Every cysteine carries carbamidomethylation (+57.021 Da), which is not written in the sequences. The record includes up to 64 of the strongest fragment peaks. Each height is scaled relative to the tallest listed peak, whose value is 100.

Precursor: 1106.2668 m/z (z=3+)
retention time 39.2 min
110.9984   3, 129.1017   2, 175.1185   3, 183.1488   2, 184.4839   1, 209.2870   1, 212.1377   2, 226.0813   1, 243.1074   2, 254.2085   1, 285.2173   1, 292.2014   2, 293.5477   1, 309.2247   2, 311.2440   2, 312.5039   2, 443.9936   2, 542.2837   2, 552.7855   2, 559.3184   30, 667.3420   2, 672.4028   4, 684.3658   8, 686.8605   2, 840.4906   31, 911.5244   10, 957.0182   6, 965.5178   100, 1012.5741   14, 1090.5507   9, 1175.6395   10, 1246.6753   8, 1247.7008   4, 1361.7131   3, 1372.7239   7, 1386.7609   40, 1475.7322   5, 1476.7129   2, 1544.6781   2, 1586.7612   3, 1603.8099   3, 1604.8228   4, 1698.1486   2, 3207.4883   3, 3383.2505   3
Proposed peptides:
  [+43.0058]-SSKLSMSKALPLTKVVQNDAYTAPALPSSIR	90%
Modified residues: carbamylation on the N-terminus
Precursor mass error: -2.3 ppm
Organism: Homo sapiens
Residues whose order the peaks leave open: S1-T13, K14-V16, P24-A25, P27-I30
Annotation: 965.5178 y18²⁺, 840.4906 y8, 559.3184 y5, 1012.5741 y10, 911.5244 y9, 1175.6395 y11, 1246.6753 y12, 1475.7322 y14, 1604.8228 y15 iso1, 672.4028 y6, 1361.7131 y13, 1603.8099 y15, 175.1185 y1, 243.1074 int QN

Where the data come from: The sample was sourced from Homo sapiens. Precursors were fragmented using HCD.